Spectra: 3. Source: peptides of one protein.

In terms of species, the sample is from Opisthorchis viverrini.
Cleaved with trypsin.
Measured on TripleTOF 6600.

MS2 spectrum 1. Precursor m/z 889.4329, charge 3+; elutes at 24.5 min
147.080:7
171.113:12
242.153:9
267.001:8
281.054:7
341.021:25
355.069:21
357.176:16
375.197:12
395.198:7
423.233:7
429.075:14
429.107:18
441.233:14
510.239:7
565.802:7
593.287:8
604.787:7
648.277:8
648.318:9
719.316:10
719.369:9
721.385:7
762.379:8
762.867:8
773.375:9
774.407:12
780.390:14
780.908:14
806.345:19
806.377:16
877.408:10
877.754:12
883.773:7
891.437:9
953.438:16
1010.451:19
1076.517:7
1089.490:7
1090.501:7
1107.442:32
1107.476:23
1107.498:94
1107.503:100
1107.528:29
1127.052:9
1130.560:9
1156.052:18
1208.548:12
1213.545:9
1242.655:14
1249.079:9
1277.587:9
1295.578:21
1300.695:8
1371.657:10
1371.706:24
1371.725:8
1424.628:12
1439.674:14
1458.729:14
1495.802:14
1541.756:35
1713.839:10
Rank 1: LGADGTM(+15.99)LRPTIESTPGFSASADAER [0.99]
What each peak is:
- 375.197: y3
- 806.377: y8
- 953.438: y9
- 1010.451: y10
- 1107.503: y11
- 1208.548: y12
- 604.787: y12^2+
- 1295.578: y13
- 1424.628: y14
- 1076.517: y20^2+
- 1127.052: y21^2+
- 171.113: b2
- 242.153: b3
- 357.176: b4
- 1242.655: b12
- 1371.706: b13
- 1458.729: b14
- 780.390: b15^2+
- 1713.839: b17
- 1089.490: y11-H2O
- 1090.501: y11-NH3
- 1277.587: y13-H2O
- 1541.756: b15-H2O
- 441.233: internal PTIE

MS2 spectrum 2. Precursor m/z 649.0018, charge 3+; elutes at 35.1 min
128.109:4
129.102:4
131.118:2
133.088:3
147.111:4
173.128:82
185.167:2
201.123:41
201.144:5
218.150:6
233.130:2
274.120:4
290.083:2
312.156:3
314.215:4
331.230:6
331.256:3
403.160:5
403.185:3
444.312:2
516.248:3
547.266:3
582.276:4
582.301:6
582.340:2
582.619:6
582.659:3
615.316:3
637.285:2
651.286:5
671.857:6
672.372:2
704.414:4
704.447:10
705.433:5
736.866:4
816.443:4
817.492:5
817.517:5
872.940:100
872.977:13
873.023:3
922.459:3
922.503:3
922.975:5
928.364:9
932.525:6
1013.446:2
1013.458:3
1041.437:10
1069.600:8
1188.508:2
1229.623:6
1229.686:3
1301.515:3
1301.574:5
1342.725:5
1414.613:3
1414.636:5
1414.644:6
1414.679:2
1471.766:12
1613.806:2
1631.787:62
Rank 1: TVLC(+57.02)ELC(+57.02)HDLPYILAK [0.99]
What each peak is:
- 147.111: y1
- 218.150: y2
- 331.230: y3
- 444.312: y4
- 704.447: y6
- 817.517: y7
- 1069.600: y9
- 1229.623: y10
- 615.316: y10^2+
- 1342.725: y11
- 671.857: y11^2+
- 1471.766: y12
- 1631.787: y13
- 872.940: y14^2+
- 922.459: y15^2+
- 201.123: b2
- 1013.458: b8
- 129.102: y1-H2O
- 1613.806: y13-H2O
- 173.128: a2
- 274.120: internal LC(+57.02)
- 403.160: internal LC(+57.02)E
- 516.248: internal LC(+57.02)EL

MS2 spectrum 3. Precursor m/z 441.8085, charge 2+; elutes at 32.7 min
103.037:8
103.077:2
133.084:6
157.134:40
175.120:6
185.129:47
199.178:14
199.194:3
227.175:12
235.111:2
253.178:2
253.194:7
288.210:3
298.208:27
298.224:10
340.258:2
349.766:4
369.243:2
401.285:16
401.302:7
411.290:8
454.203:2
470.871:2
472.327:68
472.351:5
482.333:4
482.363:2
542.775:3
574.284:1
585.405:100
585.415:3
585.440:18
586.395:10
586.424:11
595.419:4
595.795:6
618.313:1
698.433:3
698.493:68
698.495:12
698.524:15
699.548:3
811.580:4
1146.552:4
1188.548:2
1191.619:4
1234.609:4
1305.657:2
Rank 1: ALIIALIR [0.99]
What each peak is:
- 175.120: y1
- 401.285: y3
- 472.327: y4
- 585.405: y5
- 698.493: y6
- 811.580: y7
- 185.129: b2
- 298.208: b3
- 411.290: b4
- 482.333: b5
- 595.419: b6
- 157.134: a2
- 227.175: internal LI
- 340.258: internal LII

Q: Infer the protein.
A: Annexin (T265_08894, A0A074ZC71).

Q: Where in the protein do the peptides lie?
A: LGADGTMLRPTIESTPGFSASADAER (55-80), TVLCELCHDLPYILAK (136-151), ALIIALIR (306-313).

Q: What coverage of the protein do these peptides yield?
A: 50 of 390 amino acid residues (13%).